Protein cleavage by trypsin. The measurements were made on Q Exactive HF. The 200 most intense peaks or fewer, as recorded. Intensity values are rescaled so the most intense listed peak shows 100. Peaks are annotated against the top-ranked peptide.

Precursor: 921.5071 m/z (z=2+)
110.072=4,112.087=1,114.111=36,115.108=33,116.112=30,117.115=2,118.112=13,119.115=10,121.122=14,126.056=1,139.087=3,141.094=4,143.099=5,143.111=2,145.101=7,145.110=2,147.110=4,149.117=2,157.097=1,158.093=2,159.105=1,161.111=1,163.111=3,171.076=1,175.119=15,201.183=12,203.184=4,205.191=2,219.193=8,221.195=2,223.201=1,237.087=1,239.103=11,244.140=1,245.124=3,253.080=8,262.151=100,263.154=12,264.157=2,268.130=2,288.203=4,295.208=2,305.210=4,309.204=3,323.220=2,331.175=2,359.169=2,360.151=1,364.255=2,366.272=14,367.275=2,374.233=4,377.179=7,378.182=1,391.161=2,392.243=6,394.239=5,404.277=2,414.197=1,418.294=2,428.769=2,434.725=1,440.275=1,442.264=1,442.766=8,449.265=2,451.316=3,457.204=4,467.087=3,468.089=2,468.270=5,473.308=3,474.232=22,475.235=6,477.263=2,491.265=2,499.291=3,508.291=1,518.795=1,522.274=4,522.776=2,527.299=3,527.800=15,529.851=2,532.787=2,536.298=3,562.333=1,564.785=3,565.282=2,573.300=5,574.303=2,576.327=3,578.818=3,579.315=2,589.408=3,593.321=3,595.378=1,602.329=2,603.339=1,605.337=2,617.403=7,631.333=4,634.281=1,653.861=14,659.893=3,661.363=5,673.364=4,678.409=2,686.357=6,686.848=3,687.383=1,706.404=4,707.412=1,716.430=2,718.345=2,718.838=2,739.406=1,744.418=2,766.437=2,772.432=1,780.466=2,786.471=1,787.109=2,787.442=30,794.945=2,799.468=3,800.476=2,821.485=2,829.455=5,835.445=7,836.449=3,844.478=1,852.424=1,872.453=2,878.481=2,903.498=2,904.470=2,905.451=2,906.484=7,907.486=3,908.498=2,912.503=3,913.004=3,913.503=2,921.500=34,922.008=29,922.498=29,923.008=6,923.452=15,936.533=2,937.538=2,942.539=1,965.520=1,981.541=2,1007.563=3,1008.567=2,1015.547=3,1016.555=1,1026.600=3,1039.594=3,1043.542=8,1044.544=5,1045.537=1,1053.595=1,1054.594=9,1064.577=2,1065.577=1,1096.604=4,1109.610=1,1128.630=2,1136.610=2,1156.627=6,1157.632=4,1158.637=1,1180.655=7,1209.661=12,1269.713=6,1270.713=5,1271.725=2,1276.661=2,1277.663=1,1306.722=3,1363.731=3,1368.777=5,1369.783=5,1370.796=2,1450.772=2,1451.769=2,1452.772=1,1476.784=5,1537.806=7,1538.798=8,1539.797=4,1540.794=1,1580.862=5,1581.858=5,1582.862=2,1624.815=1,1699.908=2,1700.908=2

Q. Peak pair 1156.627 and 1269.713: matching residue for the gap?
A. Gap: 113.086 | Match: leucine or isoleucine (L/I) | Residue mass: 113.084

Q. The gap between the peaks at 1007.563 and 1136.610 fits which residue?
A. Observed difference: 129.047. Matching residue: glutamate (E). Residue mass: 129.043.

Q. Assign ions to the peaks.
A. 110.07 [imm H], 112.09 [imm R-NH3], 114.11 [reporter ion], 115.11 [reporter ion], 116.11 [reporter ion], 117.12 [reporter ion], 118.11 [reporter ion], 119.12 [reporter ion], 121.12 [reporter ion], 158.09 [y1-NH3], 175.12 [y1], 244.14 [y2-H2O], 245.12 [y2-NH3], 262.15 [y2], 263.15 [y2 iso1], 264.16 [y2 iso2], 359.17 [y3-H2O], 360.15 [y3-NH3], 377.18 [y3], 378.18 [y3 iso1], 392.24 [b1], 449.27 [b2], 457.20 [y4-NH3], 474.23 [y4], 475.24 [y4 iso1], 522.27 [b8^2+], 522.78 [b8^2+ iso1], 536.30 [b3], 573.30 [y5], 574.30 [y5 iso1], 578.82 [b9^2+], 579.32 [b9^2+ iso1], 593.32 [b4], 653.86 [y12^2+], 678.41 [a5], 706.40 [b5], 707.41 [b5 iso1], 799.47 [y7], 800.48 [y7 iso1], 835.45 [b6], 836.45 [b6 iso1], 906.48 [b7], 907.49 [b7 iso1], 912.50 [p-H2O^2+], 913.00 [p-H2O^2+ iso1], 913.50 [p-H2O^2+ iso2], 921.50 [p^2+], 922.01 [p^2+ iso1], 936.53 [y8], 937.54 [y8 iso1], 1007.56 [y9], 1008.57 [y9 iso1], 1015.55 [a8], 1016.56 [a8 iso1], 1043.54 [b8], 1044.54 [b8 iso1], 1128.63 [a9], 1136.61 [y10], 1156.63 [b9], 1157.63 [b9 iso1], 1158.64 [b9 iso2], 1269.71 [b10], 1270.71 [b10 iso1], 1271.73 [b10 iso2], 1306.72 [y12], 1368.78 [b11], 1369.78 [b11 iso1], 1370.80 [b11 iso2], 1450.77 [y14], 1451.77 [y14 iso1], 1452.77 [y14 iso2], 1580.86 [b13], 1581.86 [b13 iso1], 1582.86 [b13 iso2]

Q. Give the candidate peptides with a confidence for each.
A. (+304.21)-SGSGLEAHLIVPN(+0.98)SR (prob. 0.99)

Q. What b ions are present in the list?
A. b1, b2, b3, b4, b5, b6, b7, b8, b9, b10, b11 and b13.

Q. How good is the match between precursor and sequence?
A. The theoretical value, m/z 921.5048, yields a relative error of +2.5 ppm.

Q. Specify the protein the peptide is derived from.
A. Beta-1,3-glucan-binding protein (P81182), residues 358 to 372.